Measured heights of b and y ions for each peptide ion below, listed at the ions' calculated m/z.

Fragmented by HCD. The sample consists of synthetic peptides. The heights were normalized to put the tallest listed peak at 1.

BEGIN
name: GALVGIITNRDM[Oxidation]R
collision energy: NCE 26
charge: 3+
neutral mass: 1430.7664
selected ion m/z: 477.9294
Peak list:
129.066|0.03 b2,
242.150|0.27 b3,
322.154|0.12 y2,
341.218|0.04 b4,
404.690|0.02 y6++,
461.232|0.06 y7++,
517.774|0.07 y8++,
546.285|1.00 y9++,
595.819|0.49 y10++,
652.361|0.12 y11++
END

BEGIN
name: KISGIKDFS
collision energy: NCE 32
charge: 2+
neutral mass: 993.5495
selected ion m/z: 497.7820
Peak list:
106.050|0.06 y1,
242.186|0.27 b2,
253.118|0.18 y2,
329.218|0.03 b3,
371.727|0.12 b7++,
386.240|0.09 b4,
445.261|0.15 b8++,
496.240|0.58 y4,
499.324|0.24 b5,
609.324|0.09 y5,
627.419|0.15 b6,
666.346|0.15 y6,
742.446|0.15 b7,
753.378|1.00 y7,
866.462|0.30 y8
END

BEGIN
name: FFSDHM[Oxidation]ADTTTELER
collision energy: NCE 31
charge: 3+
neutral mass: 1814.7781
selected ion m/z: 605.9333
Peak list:
175.119|0.22 y1,
295.144|0.26 b2,
304.162|0.12 y2,
324.172|0.03 y5++,
374.695|0.02 y6++,
417.246|0.48 y3,
484.184|0.10 b8++,
534.708|0.03 b9++,
546.288|0.55 y4,
647.336|1.00 y5,
660.298|0.37 y11++,
717.812|0.06 y12++,
748.384|0.49 y6,
761.328|0.70 y13++,
834.862|0.32 y14++,
849.431|0.37 y7,
852.334|0.04 b7,
964.458|0.21 y8,
967.361|0.13 b8,
1035.495|0.35 y9,
1068.409|0.06 b9,
1182.531|0.13 y10
END

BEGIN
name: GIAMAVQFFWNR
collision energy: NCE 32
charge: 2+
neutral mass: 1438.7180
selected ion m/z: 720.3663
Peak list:
171.113|0.45 b2,
175.119|0.29 y1,
242.150|0.94 b3,
289.162|0.16 y2,
373.190|0.14 b4,
444.228|0.13 b5,
475.241|0.30 y3,
622.310|0.37 y4,
769.378|0.63 y5,
897.437|1.00 y6,
996.505|0.92 y7,
1067.542|0.98 y8,
1198.583|0.38 y9,
1269.620|0.29 y10
END

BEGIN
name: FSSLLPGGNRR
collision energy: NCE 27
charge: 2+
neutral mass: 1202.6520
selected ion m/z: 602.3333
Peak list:
175.119|0.24 y1,
235.108|0.13 b2,
322.140|0.12 b3,
328.683|0.43 y6++,
385.225|0.13 y7++,
435.224|0.25 b4,
441.767|0.08 y8++,
485.283|0.17 y9++,
528.799|0.10 y10++,
548.308|0.13 b5,
656.359|1.00 y6,
769.443|0.11 y7,
1029.548|0.11 b10
END

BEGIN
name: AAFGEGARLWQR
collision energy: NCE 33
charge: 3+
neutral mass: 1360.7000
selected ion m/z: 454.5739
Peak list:
143.081|0.11 b2,
175.119|0.10 y1,
245.132|0.01 y3++,
303.178|0.02 y2,
443.754|0.22 y7++,
489.257|0.03 y3,
508.275|0.12 y8++,
536.786|0.82 y9++,
602.341|0.05 y4,
610.320|1.00 y10++,
645.839|0.21 y11++
END

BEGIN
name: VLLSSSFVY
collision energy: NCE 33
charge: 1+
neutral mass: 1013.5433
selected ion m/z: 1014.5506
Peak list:
182.081|0.03 y1,
213.160|1.00 b2,
281.150|0.14 y2,
326.244|0.33 b3,
413.276|0.26 b4,
500.308|0.05 b5,
587.340|0.06 b6,
734.408|0.08 b7,
802.398|0.01 y7,
833.477|0.02 b8
END

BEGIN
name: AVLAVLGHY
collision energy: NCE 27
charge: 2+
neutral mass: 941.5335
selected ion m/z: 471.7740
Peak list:
171.113|0.64 b2,
182.081|0.05 y1,
284.197|0.39 b3,
294.661|0.03 y5++,
319.140|0.15 y2,
355.234|0.21 b4,
376.162|0.31 y3,
386.721|0.24 y7++,
436.255|0.01 y8++,
454.302|0.08 b5,
489.246|0.40 y4,
567.386|0.01 b6,
588.314|0.68 y5,
659.351|0.84 y6,
761.467|0.02 b8,
772.435|1.00 y7,
871.504|0.01 y8
END

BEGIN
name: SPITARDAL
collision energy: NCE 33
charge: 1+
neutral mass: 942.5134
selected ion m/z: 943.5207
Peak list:
185.092|0.34 b2,
298.176|0.34 b3,
399.224|0.39 b4,
470.261|0.20 b5,
474.267|0.22 y4,
545.304|0.25 y5,
626.362|0.52 b6,
646.352|0.25 y6,
741.389|1.00 b7,
759.436|0.16 y7,
812.426|0.28 b8,
856.489|0.12 y8
END

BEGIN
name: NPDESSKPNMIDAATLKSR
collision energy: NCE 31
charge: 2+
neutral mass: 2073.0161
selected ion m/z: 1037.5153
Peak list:
175.119|0.05 y1,
212.103|0.10 b2,
262.151|0.06 y2,
327.130|0.05 b3,
390.246|0.05 y3,
456.173|0.20 b4,
503.330|0.04 y4,
543.205|0.12 b5,
604.378|0.05 y5,
630.237|0.07 b6,
658.853|0.04 y12++,
675.415|0.04 y6,
722.901|0.05 y13++,
746.452|0.29 y7,
758.332|0.17 b7,
766.417|0.02 y14++,
809.933|0.05 y15++,
855.384|0.01 b8,
861.479|0.13 y8,
874.454|0.13 y16++,
931.967|0.09 y17++,
969.427|0.01 b9,
974.563|0.07 y9,
980.494|0.14 y18++,
1100.468|0.02 b10,
1105.603|0.04 y10,
1213.552|0.01 b11,
1219.646|0.04 y11,
1316.699|1.00 y12,
1328.579|0.05 b12,
1444.794|0.07 y13,
1531.826|0.04 y14,
1618.858|0.04 y15,
1747.901|0.01 y16
END

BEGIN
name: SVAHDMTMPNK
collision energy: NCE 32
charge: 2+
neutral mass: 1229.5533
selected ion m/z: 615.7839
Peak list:
147.113|0.21 y1,
187.108|0.30 b2,
258.145|0.06 b3,
261.156|0.20 y2,
358.208|1.00 y3,
395.204|0.16 b4,
487.215|0.74 y8++,
489.249|0.12 y4,
510.231|0.21 b5,
522.734|0.58 y9++,
572.268|0.05 y10++,
590.297|0.08 y5,
641.271|0.15 b6,
721.337|0.24 y6,
742.319|0.29 b7,
836.364|0.43 y7,
873.359|0.30 b8,
973.423|0.22 y8,
1044.460|0.27 y9,
1084.455|0.06 b10
END